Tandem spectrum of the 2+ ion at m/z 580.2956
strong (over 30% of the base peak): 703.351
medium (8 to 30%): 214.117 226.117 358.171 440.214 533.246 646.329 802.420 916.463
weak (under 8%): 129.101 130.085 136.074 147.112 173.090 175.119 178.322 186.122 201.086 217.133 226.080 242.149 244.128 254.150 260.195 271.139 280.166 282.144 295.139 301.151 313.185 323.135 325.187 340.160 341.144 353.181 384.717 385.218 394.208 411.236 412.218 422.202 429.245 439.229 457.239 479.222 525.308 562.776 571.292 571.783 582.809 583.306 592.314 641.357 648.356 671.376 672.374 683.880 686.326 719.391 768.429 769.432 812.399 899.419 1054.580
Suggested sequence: GSVNVGIN[Ammonia-loss]GFGR, leaning, 70%
Annotated peaks:
y1+	175.119
int VN-CO	186.122
int VN	214.117
b3-H2O+	226.117
b3+	244.128
int NVG	271.139
int SVN	301.151
int VNV	313.185
b4-H2O+	340.160
b4-NH3+	341.144
b4+	358.171
a5+	429.245
b5-H2O+	439.229
b5-NH3+	440.214
b5+	457.239
y5+	533.246
parent-H2O++	571.292
parent-NH3++	571.783
y6+	646.329
y7-NH3+	686.326
y7+	703.351
y8+	802.420
y9+	916.463

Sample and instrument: The study's record names Yarrowia lipolytica and Rhodotorula toruloides. Sample details: strain: IFO0880; material: cells; method: label-free data-dependent acquisition, Orbitrap Fusion Lumos. The sample was digested using trypsin. MS2 fragmentation method: HCD.